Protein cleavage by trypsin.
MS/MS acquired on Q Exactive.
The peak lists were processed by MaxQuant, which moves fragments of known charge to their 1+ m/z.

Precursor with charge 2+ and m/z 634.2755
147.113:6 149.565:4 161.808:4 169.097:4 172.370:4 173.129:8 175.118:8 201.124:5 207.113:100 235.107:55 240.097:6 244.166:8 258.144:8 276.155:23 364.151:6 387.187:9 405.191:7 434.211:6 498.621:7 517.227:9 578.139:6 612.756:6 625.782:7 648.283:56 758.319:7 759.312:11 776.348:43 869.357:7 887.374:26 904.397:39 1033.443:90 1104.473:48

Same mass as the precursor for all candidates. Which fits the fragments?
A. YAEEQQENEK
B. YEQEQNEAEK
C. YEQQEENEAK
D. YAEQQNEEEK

D
Counting the matched b and y ions gives 8 for A, 3 for B, 2 for C and 11 for D.

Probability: 99%
Assigned peaks:
- 147.113: y1
- 207.113: a2
- 235.107: b2
- 258.144: y2-H2O
- 276.155: y2
- 364.151: b3
- 387.187: y3-H2O
- 405.191: y3
- 517.227: y8++
- 648.283: y5
- 759.312: y6-NH3
- 776.348: y6
- 887.374: y7-NH3
- 904.397: y7
- 1033.443: y8
- 1104.473: y9